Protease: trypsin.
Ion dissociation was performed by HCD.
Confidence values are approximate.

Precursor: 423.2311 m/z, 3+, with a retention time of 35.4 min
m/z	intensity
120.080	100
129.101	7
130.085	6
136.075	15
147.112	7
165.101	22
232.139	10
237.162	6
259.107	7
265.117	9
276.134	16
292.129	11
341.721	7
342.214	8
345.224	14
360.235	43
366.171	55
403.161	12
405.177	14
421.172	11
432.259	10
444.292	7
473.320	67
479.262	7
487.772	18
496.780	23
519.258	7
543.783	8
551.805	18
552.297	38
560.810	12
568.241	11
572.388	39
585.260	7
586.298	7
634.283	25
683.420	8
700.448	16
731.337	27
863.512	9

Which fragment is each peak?
y1	147.112
y3	360.235
y4	473.320
y4²⁺	237.162
y5	572.388
y6	700.448
y7	863.512
y7²⁺	432.259
y8²⁺	496.780
y9²⁺	560.810
b2	276.134
b3	405.177
b4	568.241
y1-H2O	129.101
y1-NH3	130.085
y6-NH3	683.420
y6-NH3²⁺	342.214
y8-H2O²⁺	487.772
y9-H2O²⁺	551.805
y9-NH3²⁺	552.297
b2-NH3	259.107
YQ internal	292.129
QEY-H2O internal	403.161
QEY internal	421.172
F immonium	120.080
Y immonium	136.075

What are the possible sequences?
FQEYQVIGRK
Match confidence: very high
Lower-ranked matches: none

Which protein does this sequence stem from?
60S ribosomal protein L20 (Rt10032_c15g5478, A0A511KM84, Rhodotorula toruloides), residues 4 to 13 (shared; other genes: 1).

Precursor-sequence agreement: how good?
Calc. m/z 423.2313, error -0.5 ppm.

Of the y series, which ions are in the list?
y1, y3, y4, y5, y6, y7, y8 and y9.